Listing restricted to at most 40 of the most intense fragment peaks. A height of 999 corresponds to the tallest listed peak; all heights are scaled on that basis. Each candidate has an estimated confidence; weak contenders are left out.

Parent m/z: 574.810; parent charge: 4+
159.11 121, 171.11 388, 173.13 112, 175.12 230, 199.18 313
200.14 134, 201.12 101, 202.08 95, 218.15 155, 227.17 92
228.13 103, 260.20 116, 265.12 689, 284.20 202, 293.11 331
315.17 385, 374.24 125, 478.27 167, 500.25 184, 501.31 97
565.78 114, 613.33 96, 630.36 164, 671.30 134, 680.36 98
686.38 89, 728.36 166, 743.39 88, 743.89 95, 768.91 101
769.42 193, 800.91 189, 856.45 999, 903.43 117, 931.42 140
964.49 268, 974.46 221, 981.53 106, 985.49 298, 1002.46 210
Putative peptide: AVLLNGQDNGGRPM(+15.99)KVEIAAAR
Match confidence: good
Alternative assignments: none in contention
PTMs: oxidation on M14 | Chemical formula: C96H166N32O31S | Share of listed intensity explained: 26% | From protein: RRM domain-containing protein (PANT1444_LOCUS19668, A0A7S0I2A3)
Peaks accounted for: 171.11 b2 | 964.49 b10-H2O | 175.12 y1 | 284.20 b3 | 800.91 y15²⁺ | 630.36 y6 | 981.53 b19-H2O²⁺ | 768.91 y15-CH4SO²⁺ | 501.31 y5 | 613.33 y6-NH3 | 743.89 y14²⁺ 13C | 686.38 y13²⁺ | 743.39 y14²⁺

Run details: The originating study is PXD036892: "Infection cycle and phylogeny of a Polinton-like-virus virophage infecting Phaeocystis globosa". Recorded for this sample: method: Q Exactive HF. Proteins were subjected to digestion with trypsin. Fragmentation used: HCD.